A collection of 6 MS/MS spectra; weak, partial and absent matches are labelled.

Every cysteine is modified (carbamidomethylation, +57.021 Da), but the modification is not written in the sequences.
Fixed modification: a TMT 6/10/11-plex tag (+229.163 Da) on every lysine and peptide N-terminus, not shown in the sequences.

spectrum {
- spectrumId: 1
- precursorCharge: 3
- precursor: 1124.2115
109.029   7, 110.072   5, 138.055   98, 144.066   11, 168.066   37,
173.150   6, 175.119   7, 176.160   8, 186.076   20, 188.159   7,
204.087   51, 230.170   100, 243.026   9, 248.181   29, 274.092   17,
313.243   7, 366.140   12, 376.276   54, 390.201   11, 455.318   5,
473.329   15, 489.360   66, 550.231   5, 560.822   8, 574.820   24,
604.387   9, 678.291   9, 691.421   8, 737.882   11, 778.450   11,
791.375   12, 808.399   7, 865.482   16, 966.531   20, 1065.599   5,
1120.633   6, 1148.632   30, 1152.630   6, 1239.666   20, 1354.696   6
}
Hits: none found
Precursor neutral mass: 3369.613 Da

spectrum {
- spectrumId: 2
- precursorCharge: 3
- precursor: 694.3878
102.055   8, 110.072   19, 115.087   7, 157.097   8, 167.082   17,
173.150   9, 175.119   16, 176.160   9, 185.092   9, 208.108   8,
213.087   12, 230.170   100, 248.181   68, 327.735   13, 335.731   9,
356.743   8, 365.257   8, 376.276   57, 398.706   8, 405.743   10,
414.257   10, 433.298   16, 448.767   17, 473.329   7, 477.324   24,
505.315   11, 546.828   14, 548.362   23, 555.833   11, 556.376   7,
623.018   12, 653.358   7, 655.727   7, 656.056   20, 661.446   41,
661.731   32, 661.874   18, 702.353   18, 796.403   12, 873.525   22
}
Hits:
1) GLRRDS[+79.9663]ITPDIATK, probability 95%
Precursor neutral mass: 2080.142 Da
Peaks accounted for:
m/z 185.092: internal PD-28
m/z 213.087: internal PD
m/z 230.170: whole tag
m/z 356.743: b4^2+
m/z 376.276: y1
m/z 405.743: b5-17^2+
m/z 414.257: b5^2+
m/z 448.767: b6-98^2+
m/z 477.324: y2
m/z 505.315: b7-98^2+
m/z 548.362: y3
m/z 555.833: b8-98^2+
m/z 556.376: b3
m/z 661.446: y4
m/z 661.731: p-98^3+
m/z 661.874: b10-98^2+
m/z 702.353: b10-17^2+
m/z 873.525: y6

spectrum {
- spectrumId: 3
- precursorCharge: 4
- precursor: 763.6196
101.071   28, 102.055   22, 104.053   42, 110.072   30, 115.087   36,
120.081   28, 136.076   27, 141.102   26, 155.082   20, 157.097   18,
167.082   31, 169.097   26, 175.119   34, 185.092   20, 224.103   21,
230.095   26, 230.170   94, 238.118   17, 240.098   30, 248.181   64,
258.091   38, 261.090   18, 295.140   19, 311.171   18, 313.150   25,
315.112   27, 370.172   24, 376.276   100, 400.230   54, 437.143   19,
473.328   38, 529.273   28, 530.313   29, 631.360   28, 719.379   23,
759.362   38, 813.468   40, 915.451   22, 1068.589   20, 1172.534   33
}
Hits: unidentified
Precursor neutral mass: 3050.449 Da

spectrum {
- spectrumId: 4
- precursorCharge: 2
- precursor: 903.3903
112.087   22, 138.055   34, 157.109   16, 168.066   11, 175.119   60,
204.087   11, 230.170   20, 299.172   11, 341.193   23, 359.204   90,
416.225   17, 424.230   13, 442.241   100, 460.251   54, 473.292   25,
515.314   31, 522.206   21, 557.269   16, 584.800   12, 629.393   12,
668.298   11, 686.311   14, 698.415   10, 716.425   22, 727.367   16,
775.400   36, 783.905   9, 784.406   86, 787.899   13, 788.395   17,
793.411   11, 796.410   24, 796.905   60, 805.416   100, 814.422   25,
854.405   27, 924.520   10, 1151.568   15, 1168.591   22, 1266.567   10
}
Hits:
1) ERPSS[+79.9663]REDT[+79.9663]PSR, probability 40%
2) ERPS[+79.9663]SREDTPS[+79.9663]R, probability 25%
3) ERPSS[+79.9663]REDTPS[+79.9663]R, probability 20%
4) ERPS[+79.9663]SREDT[+79.9663]PSR, probability 15%
Precursor neutral mass: 1804.766 Da
Peaks accounted for under the best match:
m/z 112.087: immonium R-17
m/z 157.109: y1-18
m/z 175.119: y1
m/z 230.170: whole tag
m/z 341.193: y3-18
m/z 442.241: y4-98
m/z 515.314: b2
m/z 522.206: y4-18
m/z 557.269: y5-98
m/z 584.800: b8-98^2+
m/z 686.311: y6-98
m/z 854.405: p-98^2+
m/z 924.520: b6-98
m/z 1168.591: b8-98
m/z 1266.567: b8

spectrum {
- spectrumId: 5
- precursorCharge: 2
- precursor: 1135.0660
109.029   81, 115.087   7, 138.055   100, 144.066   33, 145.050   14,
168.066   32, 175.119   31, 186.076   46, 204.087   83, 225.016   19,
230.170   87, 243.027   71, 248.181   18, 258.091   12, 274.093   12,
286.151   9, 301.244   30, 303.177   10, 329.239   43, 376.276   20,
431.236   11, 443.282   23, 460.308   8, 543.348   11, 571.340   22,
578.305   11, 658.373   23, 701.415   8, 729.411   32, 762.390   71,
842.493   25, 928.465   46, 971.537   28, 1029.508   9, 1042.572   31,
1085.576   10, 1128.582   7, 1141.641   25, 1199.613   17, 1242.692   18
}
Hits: no reliable match
Precursor neutral mass: 2268.117 Da

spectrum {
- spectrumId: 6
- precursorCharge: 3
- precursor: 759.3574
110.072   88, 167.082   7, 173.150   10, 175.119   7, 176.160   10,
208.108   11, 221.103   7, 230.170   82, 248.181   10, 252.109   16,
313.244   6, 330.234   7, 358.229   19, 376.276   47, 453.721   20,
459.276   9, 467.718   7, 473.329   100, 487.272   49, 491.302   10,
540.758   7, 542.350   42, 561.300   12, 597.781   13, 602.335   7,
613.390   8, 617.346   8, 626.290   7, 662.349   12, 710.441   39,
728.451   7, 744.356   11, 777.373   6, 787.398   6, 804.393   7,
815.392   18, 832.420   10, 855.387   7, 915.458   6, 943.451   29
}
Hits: not identified
Precursor neutral mass: 2275.050 Da

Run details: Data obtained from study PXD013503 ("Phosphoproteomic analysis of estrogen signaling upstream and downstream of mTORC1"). The sample comes from Homo sapiens. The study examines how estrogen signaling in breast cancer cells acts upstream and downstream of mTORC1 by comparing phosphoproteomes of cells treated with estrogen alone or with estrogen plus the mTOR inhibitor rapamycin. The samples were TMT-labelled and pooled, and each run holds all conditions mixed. Acquired on Q Exactive.